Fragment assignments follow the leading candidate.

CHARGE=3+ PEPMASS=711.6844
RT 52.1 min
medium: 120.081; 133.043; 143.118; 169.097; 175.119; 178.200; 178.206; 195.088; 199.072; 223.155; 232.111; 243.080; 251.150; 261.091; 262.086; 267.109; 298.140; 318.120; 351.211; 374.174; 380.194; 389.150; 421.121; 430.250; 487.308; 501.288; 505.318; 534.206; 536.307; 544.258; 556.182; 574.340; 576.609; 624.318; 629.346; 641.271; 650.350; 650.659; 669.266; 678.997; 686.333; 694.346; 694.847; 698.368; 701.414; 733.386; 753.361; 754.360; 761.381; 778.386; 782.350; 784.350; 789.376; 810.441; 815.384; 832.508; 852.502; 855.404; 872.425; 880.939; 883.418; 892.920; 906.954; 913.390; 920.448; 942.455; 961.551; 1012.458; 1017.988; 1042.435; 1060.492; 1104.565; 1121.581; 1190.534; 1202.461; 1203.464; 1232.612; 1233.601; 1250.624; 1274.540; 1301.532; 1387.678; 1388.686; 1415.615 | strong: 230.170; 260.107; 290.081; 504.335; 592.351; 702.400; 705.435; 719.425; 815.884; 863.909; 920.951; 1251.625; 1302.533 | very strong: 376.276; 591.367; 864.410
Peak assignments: imm(C(cam)) 133.04, intact tag 230.17, a2 232.11, b2 260.11, y4-H2O 2+ 351.21, EML internal 374.17, y1 376.28, LHE internal 380.19, b3 389.15, C[Carbamidomethyl]EM internal 421.12, y2-NH3 487.31, y2 504.34, C[Carbamidomethyl]EML internal 534.21, HEC[Carbamidomethyl]E internal 556.18, y3-NH3 574.34, y3 591.37, y9 2+ 694.35, y4-H2O 701.41, y4-NH3 702.40, y4 719.43, y5 832.51, b7 883.42, y6 961.55, b8 1012.46, y7-NH3 1104.57, y7 1121.58, y8-H2O 1232.61, y8-NH3 1233.60, y8 1250.62, y8 13C 1251.63, b10 1301.53, b10 13C 1302.53, y9 1387.68, y9 13C 1388.69
Leading candidate: VC[Carbamidomethyl]EMLLHEC[Carbamidomethyl]ELQSQK[TMT6plex]
Conf.: 0.99
Runners-up: -
Calculated mass: 2132.0267 Da
Precursor mass error: +2.2 ppm
Cleavages seen: 11 of 14
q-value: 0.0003
Source protein: SEC14-like protein 4 (Sec14l4, Q8R0F9)
Protein positions: 127-141
Taxon: Mus musculus
Order not shown by the fragments: V1-C2, M4-L6

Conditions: Sample source (organism): Mus musculus. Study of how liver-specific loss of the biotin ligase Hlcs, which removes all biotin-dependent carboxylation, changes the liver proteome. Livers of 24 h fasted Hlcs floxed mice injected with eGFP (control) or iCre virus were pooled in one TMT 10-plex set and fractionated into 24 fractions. Recorded for this sample: run type: fraction series; material: liver; genotype: Hlcs floxed; time: 24 h fasted; tmt mix: eGFP-injected control and iCre-injected Hlcs liver knockout; fraction: 20. The protein sample was treated with trypsin for digestion. Note that the data were acquired on Orbitrap Fusion Lumos with HCD fragmentation.